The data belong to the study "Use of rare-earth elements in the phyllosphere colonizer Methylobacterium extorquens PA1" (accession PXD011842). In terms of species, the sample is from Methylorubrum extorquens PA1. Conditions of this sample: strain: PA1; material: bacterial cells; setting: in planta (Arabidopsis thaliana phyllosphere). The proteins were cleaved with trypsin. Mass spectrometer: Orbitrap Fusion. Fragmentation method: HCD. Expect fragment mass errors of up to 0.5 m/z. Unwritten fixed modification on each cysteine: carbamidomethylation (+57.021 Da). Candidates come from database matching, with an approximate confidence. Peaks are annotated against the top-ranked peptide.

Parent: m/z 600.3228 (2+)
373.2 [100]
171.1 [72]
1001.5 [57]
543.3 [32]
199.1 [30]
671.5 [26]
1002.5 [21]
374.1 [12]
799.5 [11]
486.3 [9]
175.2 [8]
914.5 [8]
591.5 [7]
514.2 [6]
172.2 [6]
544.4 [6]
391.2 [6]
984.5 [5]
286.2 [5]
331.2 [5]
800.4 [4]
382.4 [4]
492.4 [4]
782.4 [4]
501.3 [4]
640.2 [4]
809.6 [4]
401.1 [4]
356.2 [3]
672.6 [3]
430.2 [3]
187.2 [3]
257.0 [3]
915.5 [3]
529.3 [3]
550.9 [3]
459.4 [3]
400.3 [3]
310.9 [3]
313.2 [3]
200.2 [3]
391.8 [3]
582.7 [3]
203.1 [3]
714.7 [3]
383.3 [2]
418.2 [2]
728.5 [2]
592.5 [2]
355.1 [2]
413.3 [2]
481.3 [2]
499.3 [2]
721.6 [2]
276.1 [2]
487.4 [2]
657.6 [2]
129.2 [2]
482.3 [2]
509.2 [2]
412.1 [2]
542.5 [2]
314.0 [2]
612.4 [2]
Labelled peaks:
171.1  a2
175.2  y1
199.1  b2
276.1  y2
286.2  b3
356.2  y3-NH3
373.2  y3
374.1  y3 13C
486.3  y4
487.4  y4 13C
529.3  b5
543.3  y5
544.4  y5 13C
671.5  y6
672.6  y6 13C
782.4  y7-NH3
799.5  y7
800.4  y7 13C
914.5  y8
915.5  y8 13C
984.5  y9-NH3
1001.5  y9
1002.5  y9 13C
Shortlist:
#1 VVSDQQGIPTR | almost certain, 99%
Monoisotopic mass: 1198.6306 Da; Error: +0.4 ppm; Bond coverage: 9 of 10; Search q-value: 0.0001; Observed mass: 1198.631 Da